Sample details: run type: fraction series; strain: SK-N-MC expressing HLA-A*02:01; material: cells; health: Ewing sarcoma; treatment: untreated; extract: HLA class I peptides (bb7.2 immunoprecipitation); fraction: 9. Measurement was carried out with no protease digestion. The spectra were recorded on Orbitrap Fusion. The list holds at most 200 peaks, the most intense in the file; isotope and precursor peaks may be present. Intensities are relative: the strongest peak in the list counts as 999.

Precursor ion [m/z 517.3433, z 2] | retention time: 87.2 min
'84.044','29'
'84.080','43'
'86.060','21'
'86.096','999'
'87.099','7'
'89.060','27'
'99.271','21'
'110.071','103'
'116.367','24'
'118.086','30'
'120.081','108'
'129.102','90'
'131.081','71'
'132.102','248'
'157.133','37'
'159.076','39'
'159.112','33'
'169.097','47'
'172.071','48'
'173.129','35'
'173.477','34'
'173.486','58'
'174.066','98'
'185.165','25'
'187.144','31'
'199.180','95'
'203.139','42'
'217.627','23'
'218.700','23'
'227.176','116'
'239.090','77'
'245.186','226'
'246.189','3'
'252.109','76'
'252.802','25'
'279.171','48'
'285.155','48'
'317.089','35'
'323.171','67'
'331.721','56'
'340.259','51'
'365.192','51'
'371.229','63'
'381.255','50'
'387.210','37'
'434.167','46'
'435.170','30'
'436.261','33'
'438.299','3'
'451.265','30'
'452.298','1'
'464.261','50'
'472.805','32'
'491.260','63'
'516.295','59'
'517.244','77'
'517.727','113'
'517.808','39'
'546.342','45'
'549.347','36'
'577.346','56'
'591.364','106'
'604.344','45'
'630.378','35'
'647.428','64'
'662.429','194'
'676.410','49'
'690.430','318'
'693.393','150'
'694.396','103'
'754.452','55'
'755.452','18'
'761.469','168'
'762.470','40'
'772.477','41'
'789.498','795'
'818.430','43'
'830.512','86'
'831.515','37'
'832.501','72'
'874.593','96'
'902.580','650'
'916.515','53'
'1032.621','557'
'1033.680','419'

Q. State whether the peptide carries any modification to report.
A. No.

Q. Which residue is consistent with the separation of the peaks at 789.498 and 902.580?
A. A difference of 113.082 is observed; it matches leucine or isoleucine (L/I), residue mass 113.084.

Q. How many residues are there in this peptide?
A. Peptide length = 9 residues.

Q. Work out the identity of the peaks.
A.
y1: 132.102
y2: 245.186
b2: 227.176
b3: 340.259
b5: 591.364
b6: 690.430
b7: 789.498
b8: 902.580
b7-17: 772.477
a2: 199.180
a8: 874.593
precursor: 1033.680
int. HN: 252.109
int. LHN: 365.192
int. LHNV: 464.261
imm. L/I: 86.096
imm. H: 110.071
imm. L/I+i: 87.099
y2+i: 246.189

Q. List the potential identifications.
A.
1. LLLHNVVLL, confident, 99%

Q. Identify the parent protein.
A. LETM1 domain-containing protein 1 (LETMD1, Q6P1Q0), residues 343 to 351.

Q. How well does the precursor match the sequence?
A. A theoretical m/z of 517.3421 puts the error at +2.4 ppm.

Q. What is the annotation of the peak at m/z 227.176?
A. At m/z 227.176: b2, corresponding to the first 2 residues (LL), charge 1+.

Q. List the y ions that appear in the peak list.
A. y1 and y2.